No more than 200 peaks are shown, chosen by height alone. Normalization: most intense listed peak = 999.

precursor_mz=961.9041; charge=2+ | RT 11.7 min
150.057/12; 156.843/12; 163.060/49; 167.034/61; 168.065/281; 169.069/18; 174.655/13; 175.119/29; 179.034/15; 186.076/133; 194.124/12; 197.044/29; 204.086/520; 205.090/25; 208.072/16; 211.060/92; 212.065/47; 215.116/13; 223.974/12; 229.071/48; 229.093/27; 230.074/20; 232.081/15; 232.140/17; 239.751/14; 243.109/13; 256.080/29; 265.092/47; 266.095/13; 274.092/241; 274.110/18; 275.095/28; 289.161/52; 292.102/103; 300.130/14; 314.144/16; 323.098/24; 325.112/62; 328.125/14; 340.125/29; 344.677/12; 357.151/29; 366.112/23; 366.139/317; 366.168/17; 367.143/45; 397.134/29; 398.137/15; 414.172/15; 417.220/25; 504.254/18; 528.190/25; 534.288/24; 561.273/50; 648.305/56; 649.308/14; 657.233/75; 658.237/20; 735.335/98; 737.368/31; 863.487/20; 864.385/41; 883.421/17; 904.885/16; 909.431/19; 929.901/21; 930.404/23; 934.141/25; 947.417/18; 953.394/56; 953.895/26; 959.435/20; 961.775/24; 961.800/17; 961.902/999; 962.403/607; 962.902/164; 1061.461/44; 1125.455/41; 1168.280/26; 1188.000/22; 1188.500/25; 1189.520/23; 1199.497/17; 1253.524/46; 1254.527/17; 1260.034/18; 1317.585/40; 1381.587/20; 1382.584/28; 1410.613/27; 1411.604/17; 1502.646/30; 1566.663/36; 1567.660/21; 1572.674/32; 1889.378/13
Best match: NNQGQQQNM[+15.9949]ESSGSQGGR, very strong
Chemical formula: C70H115N29O33S
Mass error: +0.2 ppm
Bond coverage: 16 of 17
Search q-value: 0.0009
Measured neutral mass: 1921.794 Da
Cleavage: one end was not made by the enzyme
Stretches of unproven order: N8-M9
Peaks accounted for: 175.119 y1 | 232.140 y2 | 289.161 y3 | 417.220 y4 | 504.254 y5 | 561.273 y6 | 648.305 y7 | 735.335 y8 | 864.385 y9 | 1125.455 y11 | 1253.524 y12 | 1381.587 y13 | 1566.663 y15 | 904.885 y17^2 | 229.093 b2 | 357.151 b3 | 414.172 b4 | 215.116 y2-NH3 | 947.417 y10-CH4SO | 1061.461 y11-CH4SO | 1189.520 y12-CH4SO | 1317.585 y13-CH4SO | 340.125 b3-NH3 | 929.901 parent-CH4SO^2 | 953.394 parent-NH3^2 | 961.902 parent^2 | 649.308 y7 iso1 | 930.404 parent-CH4SO^2 iso1 | 953.895 parent-NH3^2 iso1 | 962.403 parent^2 iso1 | 962.902 parent^2 iso2 | 1254.527 y12 iso1 | 1382.584 y13 iso1 | 1567.660 y15 iso1

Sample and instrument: Tissue samples come in paired C and N pieces from nine donors (G2–G10), possibly cancer and adjacent normal tissue. Plasma and RB samples were processed in triplicate with additional pretreatment variants (SMSC, RPR). Proteins were digested with trypsin. Ions fragmented via HCD.